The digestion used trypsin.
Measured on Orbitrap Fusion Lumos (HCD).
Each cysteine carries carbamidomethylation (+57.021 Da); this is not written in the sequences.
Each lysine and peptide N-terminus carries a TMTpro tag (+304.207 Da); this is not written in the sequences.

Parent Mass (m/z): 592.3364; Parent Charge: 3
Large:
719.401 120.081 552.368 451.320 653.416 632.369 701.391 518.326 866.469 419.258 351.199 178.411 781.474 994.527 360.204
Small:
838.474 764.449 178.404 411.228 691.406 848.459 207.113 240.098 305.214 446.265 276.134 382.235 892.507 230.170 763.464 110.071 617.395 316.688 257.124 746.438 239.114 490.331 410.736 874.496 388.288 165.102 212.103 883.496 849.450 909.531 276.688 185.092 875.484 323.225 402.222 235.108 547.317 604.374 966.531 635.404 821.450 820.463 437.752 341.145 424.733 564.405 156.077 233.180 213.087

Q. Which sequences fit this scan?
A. NVNSFQQTTK (99%)

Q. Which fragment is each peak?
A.
  451.320 y1
  552.368 y2
  276.688 y2^2
  653.416 y3
  781.474 y4
  909.531 y5
  419.258 b1
  518.326 b2
  632.369 b3
  719.401 b4
  866.469 b5
  994.527 b6
  635.404 y3-H2O
  763.464 y4-H2O
  764.449 y4-NH3
  382.235 y4-H2O^2
  892.507 y5-NH3
  446.265 y5-H2O^2
  701.391 b4-H2O
  848.459 b5-H2O
  849.450 b5-NH3
  490.331 a2
  604.374 a3
  691.406 a4
  838.474 a5
  966.531 a6
  207.113 internal-SF-CO
  235.108 internal-SF
  257.124 internal-QQ
  276.134 internal-FQ
  120.081 imm. F
  305.214 tag ion